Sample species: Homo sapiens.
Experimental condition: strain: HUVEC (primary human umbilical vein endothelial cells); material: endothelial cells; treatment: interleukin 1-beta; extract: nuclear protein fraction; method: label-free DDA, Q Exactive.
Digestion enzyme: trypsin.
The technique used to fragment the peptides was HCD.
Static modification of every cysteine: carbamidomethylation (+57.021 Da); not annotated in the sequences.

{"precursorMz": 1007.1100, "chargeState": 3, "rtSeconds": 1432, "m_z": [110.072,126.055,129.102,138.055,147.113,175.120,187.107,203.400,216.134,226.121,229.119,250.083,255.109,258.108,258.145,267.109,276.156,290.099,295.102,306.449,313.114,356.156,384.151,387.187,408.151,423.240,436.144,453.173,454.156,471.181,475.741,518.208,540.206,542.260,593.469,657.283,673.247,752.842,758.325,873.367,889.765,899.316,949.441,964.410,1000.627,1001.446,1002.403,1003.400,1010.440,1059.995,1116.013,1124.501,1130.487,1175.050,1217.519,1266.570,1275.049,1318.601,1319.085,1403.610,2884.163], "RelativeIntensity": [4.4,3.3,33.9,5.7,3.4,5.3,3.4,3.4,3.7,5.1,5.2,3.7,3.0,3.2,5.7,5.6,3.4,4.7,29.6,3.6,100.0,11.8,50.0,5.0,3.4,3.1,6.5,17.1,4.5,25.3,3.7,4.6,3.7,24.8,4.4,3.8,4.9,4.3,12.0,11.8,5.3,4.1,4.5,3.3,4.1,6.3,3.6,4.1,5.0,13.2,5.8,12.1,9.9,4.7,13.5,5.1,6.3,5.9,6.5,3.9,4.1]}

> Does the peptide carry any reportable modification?
Yes: cyclisation to pyroglutamate on the N-terminus.

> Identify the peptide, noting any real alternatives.
[-17.0265]-QSNASSDVEVEEKETSVSKEDTDHEEK
ID confidence: 99%
Alternatives: none

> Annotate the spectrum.
- b(3), 313.114
- b(4), 384.151
- y(1)-H2O, 129.102
- b(3)-H2O, 295.102
- b(5), 471.181
- y(4), 542.260
- b(5)-H2O, 453.173
- y(10), 1217.519
- y(18)^2, 1059.995
- y(19)^2, 1124.501
- y(6), 758.325
- y(7), 873.367
- a(4), 356.156
- y(9), 1130.487
- y(22)^2, 1275.049
- parent-NH3^3, 1001.446
- y(23)^2, 1318.601
- y(19)-NH3^2, 1116.013
- y(2)-H2O, 258.145
- internal HE, 267.109
- internal VE, 229.119
- y(22)-NH3^2, 1266.570
- y(3)-H2O, 387.187
- y(17)^2, 1010.440
- b(7), 673.247
- internal SSD, 290.099
- b(5)-NH3, 454.156
- imm(H), 110.072
- y(13)^2, 752.842
- y(8) M+1, 1003.400
- y(12), 1403.610
- y(5), 657.283
- b(6)-H2O, 540.206
- internal SK, 216.134
- y(8), 1002.403
- internal SV, 187.107
- y(1), 147.113
- y(2), 276.156

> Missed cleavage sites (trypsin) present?
It contains 2, located after K13 and K19.